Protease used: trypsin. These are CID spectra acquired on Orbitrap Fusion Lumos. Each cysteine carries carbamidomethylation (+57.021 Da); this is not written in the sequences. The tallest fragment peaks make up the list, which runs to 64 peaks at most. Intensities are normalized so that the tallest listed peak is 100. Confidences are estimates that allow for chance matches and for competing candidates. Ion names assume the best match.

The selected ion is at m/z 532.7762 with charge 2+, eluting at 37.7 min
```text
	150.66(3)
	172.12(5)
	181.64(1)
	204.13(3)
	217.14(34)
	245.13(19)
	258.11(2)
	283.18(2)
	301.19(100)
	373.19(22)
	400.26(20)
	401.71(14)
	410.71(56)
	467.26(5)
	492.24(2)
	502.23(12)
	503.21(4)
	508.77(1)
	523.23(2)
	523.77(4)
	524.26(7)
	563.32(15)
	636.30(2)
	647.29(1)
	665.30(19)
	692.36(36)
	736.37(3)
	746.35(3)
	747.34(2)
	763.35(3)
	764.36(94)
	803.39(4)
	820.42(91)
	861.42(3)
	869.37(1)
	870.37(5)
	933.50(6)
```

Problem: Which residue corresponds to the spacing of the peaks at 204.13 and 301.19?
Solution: Here the gap is 97.06, a match for proline (P) with its residue mass of 97.05.

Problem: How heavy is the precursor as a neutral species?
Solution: 1063.538 Da, where the mass equals 2 times (m/z − 1.00728).

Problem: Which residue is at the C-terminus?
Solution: K, that is, lysine.

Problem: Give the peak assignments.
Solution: y2 at 204.13, y3 at 301.19, y4 at 400.26, y5 at 563.32, y6 at 692.36, y7 at 820.42, y7^2 at 410.71, y8 at 933.50, y8^2 at 467.26, b2 at 245.13, b3 at 373.19, b4 at 502.23, b5 at 665.30, b6 at 764.36, b7 at 861.42, y3-H2O at 283.18, y7-NH3 at 803.39, y7-H2O^2 at 401.71, b5-H2O at 647.29, b6-H2O at 746.35, b6-NH3 at 747.34, a2 at 217.14, a6 at 736.37, p-H2O^2 at 523.77, p-NH3^2 at 524.26, int QE at 258.11

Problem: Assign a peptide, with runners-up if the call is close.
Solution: MIQEYVPGK
Est. probability: 0.99

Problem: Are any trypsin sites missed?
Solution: None present.

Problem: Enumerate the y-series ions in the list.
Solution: y2, y3, y4, y5, y6, y7 and y8.

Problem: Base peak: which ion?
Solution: m/z 301.19 corresponds to y3, i.e. the last 3 residues (PGK), charge 1+.

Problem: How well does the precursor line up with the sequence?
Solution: Taking 532.7759 as the calculated m/z, the error equals +0.6 ppm.